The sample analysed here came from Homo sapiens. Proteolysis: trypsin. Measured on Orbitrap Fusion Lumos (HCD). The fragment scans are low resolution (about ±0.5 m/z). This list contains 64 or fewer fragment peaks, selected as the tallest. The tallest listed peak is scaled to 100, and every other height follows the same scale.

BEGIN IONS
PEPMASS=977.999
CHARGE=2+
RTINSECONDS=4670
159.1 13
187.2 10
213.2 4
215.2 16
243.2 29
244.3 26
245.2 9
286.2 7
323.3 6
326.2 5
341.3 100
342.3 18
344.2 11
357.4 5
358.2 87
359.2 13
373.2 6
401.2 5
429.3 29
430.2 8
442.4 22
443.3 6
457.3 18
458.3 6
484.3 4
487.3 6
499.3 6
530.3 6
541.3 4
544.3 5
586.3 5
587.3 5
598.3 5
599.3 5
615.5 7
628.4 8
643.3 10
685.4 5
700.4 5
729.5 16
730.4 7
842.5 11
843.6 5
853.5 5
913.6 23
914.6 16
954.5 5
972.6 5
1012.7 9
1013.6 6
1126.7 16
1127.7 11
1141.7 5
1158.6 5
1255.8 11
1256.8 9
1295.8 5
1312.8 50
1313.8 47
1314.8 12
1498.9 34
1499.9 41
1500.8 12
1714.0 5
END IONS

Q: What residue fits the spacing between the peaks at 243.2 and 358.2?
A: The gap comes to 115.0. The residue that fits is aspartate (D), residue mass 115.0.

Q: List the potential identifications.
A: IEDVWGENVALTWTPPK
Certainty: confident
Next best: none in contention

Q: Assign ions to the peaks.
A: 159.1 Imm-W; 215.2 a2; 243.2 b2; 244.3 y2; 323.3 y3-H2O; 341.3 y3; 358.2 b3; 359.2 b3 iso1; 429.3 a4; 442.4 y4; 443.3 y4 iso1; 457.3 b4; 458.3 b4 iso1; 615.5 a5; 628.4 y5; 643.3 b5; 700.4 b6; 729.5 y6; 730.4 y6 iso1; 842.5 y7; 843.6 y7 iso1; 913.6 y8; 914.6 y8 iso1; 1012.7 y9; 1013.6 y9 iso1; 1126.7 y10; 1127.7 y10 iso1; 1255.8 y11; 1256.8 y11 iso1; 1295.8 y12-NH3; 1312.8 y12; 1313.8 y12 iso1; 1498.9 y13

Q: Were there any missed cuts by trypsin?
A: Missed sites: 0.

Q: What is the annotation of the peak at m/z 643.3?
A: The peak at m/z 643.3 is assigned to b5, which represents the first 5 residues (IEDVW), charge 1+.